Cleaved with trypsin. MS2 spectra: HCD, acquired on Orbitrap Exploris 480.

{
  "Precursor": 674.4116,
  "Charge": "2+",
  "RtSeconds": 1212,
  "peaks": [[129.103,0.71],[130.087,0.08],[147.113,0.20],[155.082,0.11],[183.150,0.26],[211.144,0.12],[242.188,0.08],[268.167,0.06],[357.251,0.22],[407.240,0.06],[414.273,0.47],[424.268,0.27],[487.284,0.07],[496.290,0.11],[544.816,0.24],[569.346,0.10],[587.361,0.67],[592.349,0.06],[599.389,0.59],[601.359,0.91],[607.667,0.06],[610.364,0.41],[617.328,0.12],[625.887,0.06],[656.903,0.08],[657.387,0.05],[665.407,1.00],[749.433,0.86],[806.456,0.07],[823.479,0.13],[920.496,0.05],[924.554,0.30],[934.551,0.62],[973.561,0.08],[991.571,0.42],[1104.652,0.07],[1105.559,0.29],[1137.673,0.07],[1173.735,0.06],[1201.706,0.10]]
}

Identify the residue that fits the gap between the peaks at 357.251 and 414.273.
Peak-to-peak difference 57.022; matches glycine (G), residue mass 57.021.

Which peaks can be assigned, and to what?
147.113: y1, 357.251: y3, 414.273: y4, 599.389: y6, 924.554: y9, 1137.673: y11, 569.346: y11²⁺, 625.887: y12²⁺, 211.144: b2, 268.167: b3, 424.268: b4, 749.433: b7, 806.456: b8, 934.551: b9, 991.571: b10, 496.290: b10²⁺, 544.816: b11²⁺, 1201.706: b12, 601.359: b12²⁺, 129.103: y1-H2O, 130.087: y1-NH3, 242.188: y2-H2O, 407.240: b4-NH3, 973.561: b10-H2O, 487.284: b10-H2O²⁺, 592.349: b12-H2O²⁺, 183.150: a2, 665.407: prec-H2O²⁺, 155.082: internal GP

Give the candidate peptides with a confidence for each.
PLGRPLDGKGPIK
How sure: very high, 99%

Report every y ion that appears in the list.
y1, y3, y4, y6, y9, y11 and y12.